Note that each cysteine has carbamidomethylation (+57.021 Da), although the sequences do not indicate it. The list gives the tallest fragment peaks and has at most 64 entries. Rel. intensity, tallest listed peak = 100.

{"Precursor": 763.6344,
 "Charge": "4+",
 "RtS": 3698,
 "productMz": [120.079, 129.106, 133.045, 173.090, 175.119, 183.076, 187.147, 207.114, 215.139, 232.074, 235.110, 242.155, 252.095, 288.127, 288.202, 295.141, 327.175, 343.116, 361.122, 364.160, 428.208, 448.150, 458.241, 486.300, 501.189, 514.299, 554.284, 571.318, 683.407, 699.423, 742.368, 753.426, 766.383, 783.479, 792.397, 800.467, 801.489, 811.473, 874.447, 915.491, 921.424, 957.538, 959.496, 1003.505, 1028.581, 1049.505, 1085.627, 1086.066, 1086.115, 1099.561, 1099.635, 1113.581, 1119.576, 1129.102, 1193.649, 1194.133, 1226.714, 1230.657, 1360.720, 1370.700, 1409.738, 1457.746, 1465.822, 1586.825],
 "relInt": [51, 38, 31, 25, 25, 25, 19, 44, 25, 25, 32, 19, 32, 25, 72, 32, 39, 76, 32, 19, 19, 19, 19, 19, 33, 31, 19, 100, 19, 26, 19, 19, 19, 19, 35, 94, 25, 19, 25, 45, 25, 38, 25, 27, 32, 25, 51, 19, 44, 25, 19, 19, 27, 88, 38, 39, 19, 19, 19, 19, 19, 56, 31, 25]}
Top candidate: EACASFESGSIQYRPVGIALDTKGPEIR
How sure: good, 90%
Alternatives: none in contention
Chemical formula: C132H211N37O44S
Precursor mass error: -1.5 ppm
Backbone bonds with an ion: 13 of 27
Observed mass: 3050.508 Da
Explained peaks: y1 175.119; y2 288.202; y4 514.299; y5 571.318; y6 699.423; y7 800.467; y8 915.491; y8²⁺ 458.241; y9 1028.581; y14 1465.822; y15²⁺ 811.473; y21²⁺ 1129.102; y22²⁺ 1193.649; b3 361.122; y5-NH3 554.284; b2-H2O 183.076; a2 173.090; immonium F 120.079; immonium C(cam) 133.045

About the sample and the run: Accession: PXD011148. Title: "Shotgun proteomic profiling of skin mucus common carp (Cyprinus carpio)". The analysed material came from Cyprinus carpio. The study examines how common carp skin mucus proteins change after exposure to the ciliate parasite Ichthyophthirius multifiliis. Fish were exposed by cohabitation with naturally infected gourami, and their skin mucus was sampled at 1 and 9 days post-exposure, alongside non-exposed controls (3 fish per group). Mucus solubilized in urea/thiourea/CHAPS lysis buffer, sonicated; 1D SDS-PAGE, silver staining, in-gel trypsin digestion; nano-LC on a 25 cm PepMap C18 column, TripleTOF 5600+ with IDA library runs and SWATH quantification. Experimental condition: material: skin mucus; treatment: non-exposed control; group: non-exposed control. Protease for the digest: trypsin. These spectra were measured on TripleTOF 5600.